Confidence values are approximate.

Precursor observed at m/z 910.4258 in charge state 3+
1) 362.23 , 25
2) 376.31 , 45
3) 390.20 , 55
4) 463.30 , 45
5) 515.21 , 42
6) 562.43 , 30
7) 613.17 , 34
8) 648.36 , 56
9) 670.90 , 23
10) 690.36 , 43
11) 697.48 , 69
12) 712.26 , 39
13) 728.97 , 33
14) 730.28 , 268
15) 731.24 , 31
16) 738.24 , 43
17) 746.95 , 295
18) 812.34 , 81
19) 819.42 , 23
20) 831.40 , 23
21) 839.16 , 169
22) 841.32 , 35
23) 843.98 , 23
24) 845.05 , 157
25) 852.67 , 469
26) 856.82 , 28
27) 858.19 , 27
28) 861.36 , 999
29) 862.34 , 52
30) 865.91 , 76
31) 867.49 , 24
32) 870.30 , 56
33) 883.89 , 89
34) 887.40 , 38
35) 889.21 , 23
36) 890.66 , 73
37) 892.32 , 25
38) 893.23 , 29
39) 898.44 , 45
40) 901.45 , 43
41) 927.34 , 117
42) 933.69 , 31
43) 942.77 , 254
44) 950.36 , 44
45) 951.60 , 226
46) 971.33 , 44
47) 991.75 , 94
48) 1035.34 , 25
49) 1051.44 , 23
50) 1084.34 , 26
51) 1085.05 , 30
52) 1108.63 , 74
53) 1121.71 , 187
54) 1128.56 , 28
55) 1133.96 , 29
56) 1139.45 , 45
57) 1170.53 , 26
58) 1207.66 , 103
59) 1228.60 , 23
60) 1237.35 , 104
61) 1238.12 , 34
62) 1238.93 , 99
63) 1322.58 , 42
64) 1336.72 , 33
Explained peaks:
- 852.67: y13++
- 746.95: b10++ or y11++
- 730.28: b4
- 951.60: y15-H3PO4++
- 1121.71: y18-H3PO4++ or y17++
- 927.34: b6-H3PO4 or y14-H2O++
- 1237.35: b8
- 991.75: y15-H2O++ or y15-NH3++
- 648.36: b9-H3PO4++
- 390.20: b1
- 463.30: y2
- 1139.45: b8-H3PO4
- 376.31: y1
- 950.36: y6
- 971.33: b15-H3PO4++
- 690.36: y4
- 712.26: b4-H2O
- 887.40: y14-H3PO4++
- 1336.72: y10
- 731.24: b4 M+1
- 562.43: y3
- 1133.96: b17++
- 1128.56: b18-H3PO4++
- 1170.53: y18++
- 1035.34: b16-H3PO4++
- 362.23: a1
- 819.42: y5
Potential peptides:
  [TMT6plex]-C[Carbamidomethyl]PQDQS[Phospho]PDRVGTEMEQVSK[TMT6plex]: confident
Modified residues: a TMT 6/10/11-plex tag on the N-terminus, carbamidomethylation on C1, phosphorylation on S6 and a TMT 6/10/11-plex tag on K19
Error: -1.7 ppm
Backbone bonds with an ion: 11 of 18
Neutral mass: 2728.256 Da

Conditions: Sample from Homo sapiens. The sample: strain: HEK293T; material: cells; extract: phosphopeptide enrichment (Fe-NTA); fraction: 4. The enzyme used for digestion was trypsin. Measured on Orbitrap Fusion Lumos (CID). Fragment masses are of low resolution, good to about 0.5 m/z.